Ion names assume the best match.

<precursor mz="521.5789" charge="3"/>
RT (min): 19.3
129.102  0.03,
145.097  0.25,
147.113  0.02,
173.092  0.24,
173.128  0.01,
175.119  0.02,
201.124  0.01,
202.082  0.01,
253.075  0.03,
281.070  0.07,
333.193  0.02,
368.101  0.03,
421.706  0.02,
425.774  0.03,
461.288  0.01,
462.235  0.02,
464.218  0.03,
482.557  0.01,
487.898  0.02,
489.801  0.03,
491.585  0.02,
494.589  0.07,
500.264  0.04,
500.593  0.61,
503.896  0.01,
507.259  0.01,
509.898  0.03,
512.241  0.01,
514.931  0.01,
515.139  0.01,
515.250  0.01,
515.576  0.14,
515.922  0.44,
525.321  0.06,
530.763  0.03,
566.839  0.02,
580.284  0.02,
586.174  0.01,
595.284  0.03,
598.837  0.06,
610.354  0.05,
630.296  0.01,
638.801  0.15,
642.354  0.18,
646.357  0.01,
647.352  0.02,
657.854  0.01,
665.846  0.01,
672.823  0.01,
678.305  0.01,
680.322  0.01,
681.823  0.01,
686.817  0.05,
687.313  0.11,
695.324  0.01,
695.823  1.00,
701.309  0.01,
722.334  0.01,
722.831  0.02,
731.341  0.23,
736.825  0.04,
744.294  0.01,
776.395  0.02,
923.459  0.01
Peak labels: 695.823 [y11++] | 145.097 [a2+] | 173.092 [b2+] | 731.341 [y12++] | 638.801 [y10++] | 515.576 [p-H2O+++] | 687.313 [y11-NH3++] | 686.817 [y11-H2O++] | 530.763 [y8++] | 129.102 [y1-H2O+] | 595.284 [y9++] | 464.218 [y11+++] | 147.113 [y1+] | 722.831 [y12-NH3++] | 647.352 [y5+] | 487.898 [y12+++] | 776.395 [y6+] | 333.193 [y2+] | 462.235 [y7++] | 923.459 [y7+] | 461.288 [y3+] | 722.334 [y12-H2O++] | 202.082 [internal NS]
Top candidate: TANSEHFEGEKWK [confident, 99%]
Mods: none
Elemental formula: C69H99N19O23
Calculated mass: 1561.7161 Da
Precursor neutral mass: 1561.715 Da
Stretches of unproven order: G9-E10

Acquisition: Conditions of this sample: run type: standard. Fragmented using HCD. No biological sample was used; the peptides were synthesised.